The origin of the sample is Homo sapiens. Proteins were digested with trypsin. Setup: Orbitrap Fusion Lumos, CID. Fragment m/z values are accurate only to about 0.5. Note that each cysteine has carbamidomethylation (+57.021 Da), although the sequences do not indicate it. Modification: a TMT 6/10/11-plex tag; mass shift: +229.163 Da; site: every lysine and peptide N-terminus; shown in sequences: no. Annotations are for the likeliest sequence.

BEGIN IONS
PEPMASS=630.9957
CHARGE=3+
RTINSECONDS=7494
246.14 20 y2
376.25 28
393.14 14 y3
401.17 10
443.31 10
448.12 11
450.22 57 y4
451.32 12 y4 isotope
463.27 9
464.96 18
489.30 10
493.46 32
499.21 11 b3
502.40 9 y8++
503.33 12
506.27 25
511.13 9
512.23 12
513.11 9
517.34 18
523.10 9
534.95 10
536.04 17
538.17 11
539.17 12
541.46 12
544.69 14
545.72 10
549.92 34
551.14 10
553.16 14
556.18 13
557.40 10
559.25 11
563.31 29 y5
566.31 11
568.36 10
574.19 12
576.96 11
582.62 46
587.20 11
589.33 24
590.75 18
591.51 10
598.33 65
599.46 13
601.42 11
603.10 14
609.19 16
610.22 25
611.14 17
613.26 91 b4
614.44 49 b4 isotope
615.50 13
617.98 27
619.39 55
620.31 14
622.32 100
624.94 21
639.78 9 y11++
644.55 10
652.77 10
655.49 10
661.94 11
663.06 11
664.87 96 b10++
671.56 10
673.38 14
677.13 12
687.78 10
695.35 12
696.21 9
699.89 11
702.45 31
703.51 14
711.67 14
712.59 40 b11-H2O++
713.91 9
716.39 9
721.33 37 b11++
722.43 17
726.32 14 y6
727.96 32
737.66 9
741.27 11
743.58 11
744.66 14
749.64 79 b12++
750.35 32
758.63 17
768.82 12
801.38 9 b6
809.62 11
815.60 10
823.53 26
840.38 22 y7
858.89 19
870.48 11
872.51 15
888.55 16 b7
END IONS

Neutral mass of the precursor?
Take the m/z, subtract 1.00728, multiply what remains by 3, and you get 1889.965 Da.

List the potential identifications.
GVINMGSYNYLGFAR
Probability correct: 99%

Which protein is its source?
Serine palmitoyltransferase 2 (SPTLC2, O15270), residues 169 to 183.

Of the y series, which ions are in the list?
y2, y3, y4, y5, y6, y7, y8 and y11.